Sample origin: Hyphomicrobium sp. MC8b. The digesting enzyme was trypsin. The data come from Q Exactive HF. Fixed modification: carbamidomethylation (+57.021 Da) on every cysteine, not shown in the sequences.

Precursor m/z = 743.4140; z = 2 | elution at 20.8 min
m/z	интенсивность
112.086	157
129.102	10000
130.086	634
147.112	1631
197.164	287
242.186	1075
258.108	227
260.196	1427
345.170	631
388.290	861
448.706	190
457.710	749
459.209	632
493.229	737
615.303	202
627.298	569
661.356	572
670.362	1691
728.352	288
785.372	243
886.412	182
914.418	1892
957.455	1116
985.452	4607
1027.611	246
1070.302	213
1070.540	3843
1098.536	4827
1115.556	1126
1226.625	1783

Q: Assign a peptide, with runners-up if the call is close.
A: MGRNPATGEAIKIK
Confidence: 99%
Could also be: -

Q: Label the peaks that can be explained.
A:
y(1) 147.112
y(2) 260.196
y(3) 388.290
y(10) 1027.611
b(3) 345.170
b(4) 459.209
b(6) 627.298
b(7) 728.352
b(8) 785.372
b(9) 914.418
b(9)++ 457.710
b(10) 985.452
b(10)++ 493.229
b(11) 1098.536
b(12) 1226.625
b(13)++ 670.362
y(1)-H2O 129.102
y(1)-NH3 130.086
y(2)-H2O 242.186
b(9)-H2O++ 448.706
b(13)-H2O++ 661.356
a(9) 886.412
a(10) 957.455
a(11) 1070.540
int GEA 258.108
imm R-NH3 112.086